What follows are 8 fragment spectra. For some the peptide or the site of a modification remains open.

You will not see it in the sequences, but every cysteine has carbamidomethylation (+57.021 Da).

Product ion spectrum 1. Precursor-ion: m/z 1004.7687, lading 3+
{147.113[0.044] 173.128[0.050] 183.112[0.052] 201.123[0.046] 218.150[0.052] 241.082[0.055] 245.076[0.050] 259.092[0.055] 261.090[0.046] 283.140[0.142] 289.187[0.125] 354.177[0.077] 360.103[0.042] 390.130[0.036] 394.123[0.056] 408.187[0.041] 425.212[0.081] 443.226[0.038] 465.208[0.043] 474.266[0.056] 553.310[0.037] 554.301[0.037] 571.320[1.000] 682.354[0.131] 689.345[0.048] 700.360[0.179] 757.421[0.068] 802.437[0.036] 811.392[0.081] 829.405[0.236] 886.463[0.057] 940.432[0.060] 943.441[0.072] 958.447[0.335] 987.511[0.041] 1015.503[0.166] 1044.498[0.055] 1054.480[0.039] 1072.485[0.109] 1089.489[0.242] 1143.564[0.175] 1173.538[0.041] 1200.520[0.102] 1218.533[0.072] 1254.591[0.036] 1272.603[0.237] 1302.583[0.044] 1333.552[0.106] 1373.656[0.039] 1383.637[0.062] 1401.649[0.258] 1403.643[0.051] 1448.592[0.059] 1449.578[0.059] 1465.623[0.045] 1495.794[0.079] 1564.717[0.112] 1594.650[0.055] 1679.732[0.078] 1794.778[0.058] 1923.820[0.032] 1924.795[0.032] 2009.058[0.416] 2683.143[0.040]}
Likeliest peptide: VTEGTIREEQEEYDDEMEEEPGQAAK (prob. 99%)
Explained peaks: 147.113 is y1; 173.128 is a2; 183.112 is b2-H2O; 201.123 is b2; 218.150 is y2; 241.082 is internal EE-H2O; 245.076 is internal DE; 259.092 is internal EE; 261.090 is internal EM; 283.140 is internal PGQ; 289.187 is y3; 354.177 is internal PGQA; 360.103 is internal DDE; 390.130 is internal EME; 394.123 is internal YDD; 425.212 is internal PGQAA; 474.266 is y5; 571.320 is y6; 682.354 is y7-H2O; 700.360 is y7; 757.421 is b7; 811.392 is y8-H2O; 829.405 is y8; 886.463 is b8; 940.432 is y9-H2O; 958.447 is y9; 987.511 is a9; 1015.503 is b9; 1089.489 is y10; 1143.564 is b10; 1200.520 is y11-H2O; 1218.533 is y11; 1254.591 is b11-H2O; 1272.603 is b11; 1333.552 is y12; 1373.656 is a12; 1383.637 is b12-H2O; 1401.649 is b12; 1448.592 is y13; 1564.717 is b13; 1679.732 is b14; 1794.778 is b15; 1923.820 is b16; 2683.143 is y23

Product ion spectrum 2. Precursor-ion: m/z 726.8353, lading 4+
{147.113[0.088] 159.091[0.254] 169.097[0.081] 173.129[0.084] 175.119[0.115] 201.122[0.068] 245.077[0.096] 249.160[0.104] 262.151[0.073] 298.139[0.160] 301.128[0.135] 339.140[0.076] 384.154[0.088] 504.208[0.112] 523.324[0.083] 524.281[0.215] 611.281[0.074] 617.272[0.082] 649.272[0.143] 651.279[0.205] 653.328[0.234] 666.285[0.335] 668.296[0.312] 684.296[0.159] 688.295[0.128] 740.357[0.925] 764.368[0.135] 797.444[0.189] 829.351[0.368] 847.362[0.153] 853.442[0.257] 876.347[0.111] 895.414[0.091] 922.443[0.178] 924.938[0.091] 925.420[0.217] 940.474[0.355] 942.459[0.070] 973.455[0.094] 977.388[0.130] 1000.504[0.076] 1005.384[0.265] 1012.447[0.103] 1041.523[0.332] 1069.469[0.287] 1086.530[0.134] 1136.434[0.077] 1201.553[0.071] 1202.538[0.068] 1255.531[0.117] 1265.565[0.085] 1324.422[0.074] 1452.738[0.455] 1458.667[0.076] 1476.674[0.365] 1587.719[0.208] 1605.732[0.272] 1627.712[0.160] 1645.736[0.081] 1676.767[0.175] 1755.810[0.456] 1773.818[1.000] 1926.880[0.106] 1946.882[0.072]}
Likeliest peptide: QATYGYYLGNPAEFQDSSDHHTFKK (prob. 90%)
Explained peaks: 147.113 is y1; 298.139 is internal PAE; 384.154 is internal YGY; 504.208 is b5-NH3; 523.324 is y4; 666.285 is b6-H2O; 684.296 is b6; 688.295 is internal PAEFQD; 797.444 is y6; 829.351 is b7-H2O; 847.362 is b7; 1086.530 is y9; 1201.553 is y10; 1458.667 is y12-H2O; 1476.674 is y12; 1587.719 is y13-H2O; 1605.732 is y13; 1676.767 is y14; 1755.810 is y15-H2O; 1773.818 is y15; 1926.880 is y17-H2O

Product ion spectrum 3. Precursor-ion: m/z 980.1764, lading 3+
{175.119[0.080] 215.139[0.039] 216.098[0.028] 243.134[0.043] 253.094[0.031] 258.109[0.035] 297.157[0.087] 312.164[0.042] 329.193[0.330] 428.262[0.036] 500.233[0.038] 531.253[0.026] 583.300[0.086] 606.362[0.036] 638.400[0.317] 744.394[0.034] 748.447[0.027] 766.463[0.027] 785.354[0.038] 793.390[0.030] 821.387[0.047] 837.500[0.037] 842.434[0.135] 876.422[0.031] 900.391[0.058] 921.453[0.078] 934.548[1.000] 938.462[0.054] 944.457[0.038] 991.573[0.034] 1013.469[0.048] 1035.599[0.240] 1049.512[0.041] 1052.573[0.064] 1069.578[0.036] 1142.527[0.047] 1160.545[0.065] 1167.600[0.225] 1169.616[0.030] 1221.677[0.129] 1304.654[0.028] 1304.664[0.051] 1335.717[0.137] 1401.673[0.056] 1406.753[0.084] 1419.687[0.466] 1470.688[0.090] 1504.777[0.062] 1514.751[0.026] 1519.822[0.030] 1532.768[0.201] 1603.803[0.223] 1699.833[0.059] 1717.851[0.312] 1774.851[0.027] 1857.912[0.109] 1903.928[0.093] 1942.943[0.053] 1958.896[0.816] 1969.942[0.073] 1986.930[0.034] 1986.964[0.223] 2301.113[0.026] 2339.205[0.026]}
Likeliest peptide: LEQEVSRPIDHDLANWTPAQPLVPGR (prob. 99%)
Explained peaks: 175.119 is y1; 215.139 is a2; 243.134 is b2; 253.094 is internal DH; 258.109 is internal EQ; 297.157 is internal PAQ; 312.164 is y3-NH3; 329.193 is y3; 428.262 is y4; 500.233 is b4; 606.362 is internal PAQPLV; 638.400 is y6; 766.463 is y7; 837.500 is y8; 842.434 is b7; 934.548 is y9; 1035.599 is y10; 1052.573 is b9; 1167.600 is b10; 1221.677 is y11; 1304.664 is b11; 1335.717 is y12; 1401.673 is b12-H2O; 1406.753 is y13; 1419.687 is b12; 1504.777 is a13; 1514.751 is b13-H2O; 1532.768 is b13; 1603.803 is b14; 1699.833 is b15-H2O; 1717.851 is b15; 1903.928 is b16; 1986.964 is b17-H2O; 2301.113 is b20

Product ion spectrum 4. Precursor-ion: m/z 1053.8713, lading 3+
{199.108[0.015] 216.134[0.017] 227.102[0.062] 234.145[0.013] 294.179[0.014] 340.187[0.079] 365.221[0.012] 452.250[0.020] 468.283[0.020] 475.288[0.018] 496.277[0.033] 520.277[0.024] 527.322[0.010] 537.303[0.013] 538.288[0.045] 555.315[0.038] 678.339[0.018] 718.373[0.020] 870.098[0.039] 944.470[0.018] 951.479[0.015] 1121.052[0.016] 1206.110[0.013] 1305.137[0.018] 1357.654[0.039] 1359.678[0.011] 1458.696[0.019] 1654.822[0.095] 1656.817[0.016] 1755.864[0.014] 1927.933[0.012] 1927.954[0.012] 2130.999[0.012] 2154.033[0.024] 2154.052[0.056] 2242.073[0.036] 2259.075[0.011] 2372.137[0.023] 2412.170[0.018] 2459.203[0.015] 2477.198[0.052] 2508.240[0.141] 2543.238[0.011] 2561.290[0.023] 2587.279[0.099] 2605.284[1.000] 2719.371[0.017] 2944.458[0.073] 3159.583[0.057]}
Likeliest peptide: SKPELPPGLSPEATTPVTPCRPEGGEAGLSK (prob. 99%)
Explained peaks: 199.108 is b2-NH3; 216.134 is b2; 227.102 is internal PE; 234.145 is y2; 340.187 is internal PEL; 365.221 is internal LPPG; 452.250 is internal PPGLS; 468.283 is internal KPEL; 475.288 is y5; 527.322 is a5; 537.303 is b5-H2O; 538.288 is b5-NH3; 555.315 is b5; 718.373 is y8; 944.470 is y10; 1121.052 is y22²⁺; 1206.110 is y24²⁺; 1357.654 is y13; 1458.696 is y14; 1654.822 is y16; 1755.864 is y17; 1927.954 is y19; 2154.052 is y21; 2508.240 is y25; 2587.279 is y26-H2O; 2605.284 is y26; 2944.458 is y29; 3159.583 is prec

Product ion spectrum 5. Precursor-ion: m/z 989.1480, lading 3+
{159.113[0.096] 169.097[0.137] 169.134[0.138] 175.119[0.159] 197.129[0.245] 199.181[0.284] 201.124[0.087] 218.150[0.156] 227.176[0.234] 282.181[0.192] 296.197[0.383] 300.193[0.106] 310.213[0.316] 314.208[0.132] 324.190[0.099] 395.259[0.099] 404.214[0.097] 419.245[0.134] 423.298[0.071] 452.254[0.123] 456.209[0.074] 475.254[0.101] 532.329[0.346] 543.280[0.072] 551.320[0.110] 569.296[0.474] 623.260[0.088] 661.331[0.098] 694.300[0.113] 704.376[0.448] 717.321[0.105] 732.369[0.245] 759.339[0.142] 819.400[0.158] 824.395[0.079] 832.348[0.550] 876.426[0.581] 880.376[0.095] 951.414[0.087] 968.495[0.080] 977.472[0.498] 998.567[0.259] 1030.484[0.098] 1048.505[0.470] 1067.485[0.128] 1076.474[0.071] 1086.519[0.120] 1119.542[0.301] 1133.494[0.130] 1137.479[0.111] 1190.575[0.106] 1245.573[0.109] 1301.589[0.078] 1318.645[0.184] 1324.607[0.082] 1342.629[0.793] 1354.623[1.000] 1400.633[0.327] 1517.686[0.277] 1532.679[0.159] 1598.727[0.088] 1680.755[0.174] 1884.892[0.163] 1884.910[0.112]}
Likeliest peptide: LLSVLSNMADQLYYPCEHVAWAADAK (prob. 90%)
Explained peaks: 199.181 is a2; 201.124 is y2-NH3; 218.150 is y2; 227.176 is b2; 282.181 is internal LSV-H2O; 296.197 is b3-H2O; 300.193 is internal LSV; 314.208 is b3; 404.214 is y4; 475.254 is y5; 623.260 is internal PCEHV; 661.331 is y6; 694.300 is internal PCEHVA; 732.369 is y7; 968.495 is y9; 1354.623 is y12; 1517.686 is y13; 1680.755 is y14

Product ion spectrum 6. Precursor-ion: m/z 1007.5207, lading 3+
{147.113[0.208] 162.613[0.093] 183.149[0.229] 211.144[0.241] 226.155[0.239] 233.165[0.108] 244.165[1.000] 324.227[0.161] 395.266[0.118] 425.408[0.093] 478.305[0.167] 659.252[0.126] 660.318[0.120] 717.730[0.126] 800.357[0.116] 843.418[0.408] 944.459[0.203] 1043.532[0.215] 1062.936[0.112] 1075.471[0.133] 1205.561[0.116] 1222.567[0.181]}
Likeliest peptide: MSVSMTMNGAVIPILATFIVTGEEQGVPK (prob. 60%)
Explained peaks: 147.113 is y1; 183.149 is internal IP-CO; 211.144 is internal IP; 226.155 is y2-H2O; 244.165 is y2; 324.227 is internal IPI; 395.266 is internal PILA; 843.418 is y8; 944.459 is y9; 1043.532 is y10; 1222.567 is b12

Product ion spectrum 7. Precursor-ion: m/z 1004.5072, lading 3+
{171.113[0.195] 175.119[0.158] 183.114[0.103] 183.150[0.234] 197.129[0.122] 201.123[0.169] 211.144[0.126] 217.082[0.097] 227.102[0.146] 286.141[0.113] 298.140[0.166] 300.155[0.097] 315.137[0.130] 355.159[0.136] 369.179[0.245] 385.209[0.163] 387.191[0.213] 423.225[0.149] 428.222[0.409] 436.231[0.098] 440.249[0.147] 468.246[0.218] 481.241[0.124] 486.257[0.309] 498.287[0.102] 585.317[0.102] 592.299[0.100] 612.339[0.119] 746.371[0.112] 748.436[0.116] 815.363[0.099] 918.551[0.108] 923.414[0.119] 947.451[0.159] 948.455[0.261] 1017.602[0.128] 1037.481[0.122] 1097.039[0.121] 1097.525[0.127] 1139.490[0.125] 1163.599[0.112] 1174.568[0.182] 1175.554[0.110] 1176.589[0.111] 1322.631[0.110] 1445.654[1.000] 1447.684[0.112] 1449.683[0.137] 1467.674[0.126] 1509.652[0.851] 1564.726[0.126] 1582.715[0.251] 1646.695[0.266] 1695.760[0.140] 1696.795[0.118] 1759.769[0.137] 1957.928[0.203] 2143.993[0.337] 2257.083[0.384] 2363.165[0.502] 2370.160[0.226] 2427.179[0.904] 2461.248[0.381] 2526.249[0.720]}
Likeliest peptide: GLDTVVGLLADVVLHPCLTDEEIEM[+15.9949]TR (prob. 99%)
Explained peaks: 171.113 is b2; 175.119 is y1; 183.114 is internal TV-H2O; 201.123 is internal TV; 217.082 is internal DT; 286.141 is b3; 300.155 is internal LAD; 369.179 is b4-H2O; 385.209 is internal ADVV; 387.191 is b4; 468.246 is b5-H2O; 486.257 is b5; 585.317 is b6; 815.363 is y13-NH3²⁺; 923.414 is y7; 1139.490 is y9; 1176.589 is y20-H2O²⁺; 1445.654 is y12-CH4SO; 1509.652 is y12; 1582.715 is y13-CH4SO; 1646.695 is y13; 1759.769 is y14; 1957.928 is y16; 2143.993 is y18; 2257.083 is y19; 2370.160 is y20; 2427.179 is y21; 2526.249 is y22

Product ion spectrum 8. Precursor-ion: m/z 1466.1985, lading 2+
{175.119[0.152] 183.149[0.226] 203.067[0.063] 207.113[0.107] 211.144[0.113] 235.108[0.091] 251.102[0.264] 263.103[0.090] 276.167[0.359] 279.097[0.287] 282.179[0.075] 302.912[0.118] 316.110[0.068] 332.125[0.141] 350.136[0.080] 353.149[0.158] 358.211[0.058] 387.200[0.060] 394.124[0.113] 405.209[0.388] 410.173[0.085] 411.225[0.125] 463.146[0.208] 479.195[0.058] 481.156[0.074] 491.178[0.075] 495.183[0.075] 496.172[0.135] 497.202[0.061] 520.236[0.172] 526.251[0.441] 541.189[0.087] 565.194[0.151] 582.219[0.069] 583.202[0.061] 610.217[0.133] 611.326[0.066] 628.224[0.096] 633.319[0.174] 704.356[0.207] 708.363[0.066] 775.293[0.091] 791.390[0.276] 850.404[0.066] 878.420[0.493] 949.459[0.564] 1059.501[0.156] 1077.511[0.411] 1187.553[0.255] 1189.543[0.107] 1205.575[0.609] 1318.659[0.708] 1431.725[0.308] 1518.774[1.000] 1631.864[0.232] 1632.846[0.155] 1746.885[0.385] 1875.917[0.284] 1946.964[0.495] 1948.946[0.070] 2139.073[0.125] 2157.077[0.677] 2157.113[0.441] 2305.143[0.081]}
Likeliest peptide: DYDSFFPIAEDISLLQQASSALDETR (prob. 99%)
Explained peaks: 175.119 is y1; 183.149 is internal PI-CO; 203.067 is internal DS; 207.113 is internal SF-CO; 211.144 is internal PI; 235.108 is internal SF; 251.102 is a2; 276.167 is y2; 279.097 is b2; 282.179 is internal PIA; 332.125 is internal DSF-H2O; 350.136 is internal DSF; 358.211 is internal FPI; 387.200 is y3-H2O; 394.124 is b3; 405.209 is y3; 411.225 is internal PIAE; 463.146 is b4-H2O; 481.156 is b4; 497.202 is internal DSFF; 520.236 is y4; 526.251 is internal PIAED; 610.217 is b5-H2O; 628.224 is b5; 633.319 is y5; 704.356 is y6; 775.293 is b6; 791.390 is y7; 878.420 is y8; 949.459 is y9; 1059.501 is y10-H2O; 1077.511 is y10; 1187.553 is y11-H2O; 1205.575 is y11; 1318.659 is y12; 1518.774 is y14; 1631.864 is y15; 1746.885 is y16; 1875.917 is y17; 1946.964 is y18; 2139.073 is y20-H2O; 2157.113 is y20

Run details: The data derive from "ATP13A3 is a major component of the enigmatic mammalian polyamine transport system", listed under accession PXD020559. Species of origin: Cricetulus griseus. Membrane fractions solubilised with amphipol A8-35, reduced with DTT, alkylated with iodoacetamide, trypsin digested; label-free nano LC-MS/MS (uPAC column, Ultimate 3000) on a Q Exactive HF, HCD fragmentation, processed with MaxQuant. Proteins were proteolysed with trypsin. The spectra were recorded on Q Exactive HF. The peak lists were processed by MaxQuant, which moves fragments of known charge to their 1+ m/z.